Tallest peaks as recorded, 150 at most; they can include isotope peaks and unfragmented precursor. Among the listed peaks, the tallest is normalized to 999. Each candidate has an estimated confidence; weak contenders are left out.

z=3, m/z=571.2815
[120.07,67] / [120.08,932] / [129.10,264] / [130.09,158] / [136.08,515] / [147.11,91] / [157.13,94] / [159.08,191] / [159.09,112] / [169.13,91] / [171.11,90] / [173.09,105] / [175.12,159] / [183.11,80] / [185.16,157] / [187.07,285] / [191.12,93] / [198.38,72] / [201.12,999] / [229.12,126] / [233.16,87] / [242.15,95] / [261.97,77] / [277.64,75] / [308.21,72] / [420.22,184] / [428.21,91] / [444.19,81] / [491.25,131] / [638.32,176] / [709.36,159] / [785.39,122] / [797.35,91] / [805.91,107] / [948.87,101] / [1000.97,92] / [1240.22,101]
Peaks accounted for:
ion	m/z
y1 +R	175.12
y4 +STG	420.22
y5 +A	491.25
y6 +F	638.32
y7 +A	709.36
b2 +DA	187.07
b5 +AGL	428.21
a2	159.08
AGL internal	242.15
F immonium	120.08
ID: DAAGLILDSM(ox)AFASTGR
Certainty: highly likely
Modifications: oxidation on M10
Calculated monoisotopic mass: 1710.8247 Da
Matched intensity: 37%
Measured neutral mass: 1710.823 Da

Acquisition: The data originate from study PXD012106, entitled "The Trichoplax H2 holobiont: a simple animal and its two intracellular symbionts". The material is from Trichoplax sp. H2. Sample details: material: whole animals. Protease for the digest: trypsin. These are HCD spectra acquired on Q Exactive.